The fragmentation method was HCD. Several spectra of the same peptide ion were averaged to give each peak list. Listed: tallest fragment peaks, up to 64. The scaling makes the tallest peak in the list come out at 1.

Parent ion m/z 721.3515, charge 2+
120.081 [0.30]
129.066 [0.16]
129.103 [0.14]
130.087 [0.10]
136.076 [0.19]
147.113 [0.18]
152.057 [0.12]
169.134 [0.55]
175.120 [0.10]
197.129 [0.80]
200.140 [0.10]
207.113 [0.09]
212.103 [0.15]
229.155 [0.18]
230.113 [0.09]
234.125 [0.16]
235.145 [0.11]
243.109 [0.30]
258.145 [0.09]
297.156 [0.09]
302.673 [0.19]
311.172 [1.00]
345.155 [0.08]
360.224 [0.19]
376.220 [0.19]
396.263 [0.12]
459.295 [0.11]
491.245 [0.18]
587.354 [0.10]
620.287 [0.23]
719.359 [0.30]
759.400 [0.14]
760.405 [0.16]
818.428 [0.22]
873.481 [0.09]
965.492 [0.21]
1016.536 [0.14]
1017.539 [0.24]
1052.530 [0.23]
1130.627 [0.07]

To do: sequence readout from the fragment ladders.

For precursor m/z 721.3515 and charge 2+: neutral mass 1440.688 Da.

The y series goes from the C-terminus, and its starting value is water plus a proton (19.018):
y1 147.113: +128.095 = K
y3 376.220: +229.107 = a gap consistent with Q + T
y4 491.245: +115.025 = D
y5 620.287: +129.042 = E
y6 719.359: +99.072 = V
y7 818.428: +99.069 = V
y8 965.492: +147.064 = F
y9 1052.530: +87.038 = S
Delta mass, final y ion to intact peptide (MH+): 389.17 = a gap (residues unknown)

For the b series, read from the N-terminus and start from a proton (1.007):
b 129.066: +128.059 = a gap consistent with Q, or A + G
b 243.109: +114.043 = N

Across the two ladders, b 243.109 to the complement of y 1052.530: 147.06 = F

These steps get as far as {128.059}NFSFVVED{229.107}K, leaving the gaps open.

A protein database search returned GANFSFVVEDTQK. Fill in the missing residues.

The gap of 128.059 is GA, calculated 128.059.
The gap of 229.107 is TQ, calculated 229.106.
Its calculated mass is 1440.689 Da, and the precursor gives 1440.688.

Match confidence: almost certain, 99%
Assigned peaks: Imm-F = 120.081 | b2 = 129.066 | y1-H2O = 129.103 | y1-NH3 = 130.087 | y1 = 147.113 | b3 = 243.109 | y2-NH3 = 258.145 | y3 = 376.220 | y4 = 491.245 | y5 = 620.287 | y6 = 719.359 | y7 = 818.428 | y8 = 965.492 | y9 = 1052.530